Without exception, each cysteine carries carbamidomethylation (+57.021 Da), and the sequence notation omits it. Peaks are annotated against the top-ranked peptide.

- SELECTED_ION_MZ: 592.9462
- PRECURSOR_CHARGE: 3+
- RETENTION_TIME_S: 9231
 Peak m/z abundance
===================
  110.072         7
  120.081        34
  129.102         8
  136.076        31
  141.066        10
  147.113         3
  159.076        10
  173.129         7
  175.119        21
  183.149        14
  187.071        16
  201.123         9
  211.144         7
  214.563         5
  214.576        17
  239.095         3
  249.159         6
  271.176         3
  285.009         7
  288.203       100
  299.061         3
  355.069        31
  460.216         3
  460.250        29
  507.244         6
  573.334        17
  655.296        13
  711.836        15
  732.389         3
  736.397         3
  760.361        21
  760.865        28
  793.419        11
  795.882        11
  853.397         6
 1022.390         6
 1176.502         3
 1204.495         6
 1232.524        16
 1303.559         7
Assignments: 175.119 (y1 +R) | 288.203 (y2 +L) | 460.250 (y4 +GD) | 573.334 (y5 +I) | 736.397 (y6 +Y) | 793.419 (y7 +G) | 655.296 (y11 2+) | 711.836 (y12 2+ +L) | 760.361 (y13 2+ +P) | 507.244 (y13 3+) | 795.882 (y14 2+ +A) | 853.397 (y15 2+ +D) | 187.071 (b2 +AD) | 1204.495 (b11) | 271.176 (y2-NH3) | 159.076 (a2) | 1176.502 (a11) | 173.129 (int. LS-CO) | 183.149 (int. PL-CO) | 201.123 (int. LS) | 211.144 (int. PL) | 120.081 (imm(F)) | 136.076 (imm(Y)) | 760.865 (y13 2+ isotope)
Proposed peptides:
- ADAPLSEMFGYIGDLR plus a sodium ion in place of a proton (+21.982 Da), site not determined (prob. 90%)
Neutral mass: 1775.817 Da

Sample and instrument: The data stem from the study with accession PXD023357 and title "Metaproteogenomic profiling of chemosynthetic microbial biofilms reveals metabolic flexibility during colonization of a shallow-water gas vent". Sample conditions: organism: microbial mat metagenome (Epsilon- and Gammaproteobacteria); material: filamentous microbial biofilm; setting: shallow-water marine gas vent, about 3 m depth; extract: total protein, Laemmli buffer and urea, in-gel trypsin digest; method: label-free nanoLC-MS/MS, C18, Q Exactive HF, data-dependent acquisition. Proteolytic enzyme: trypsin.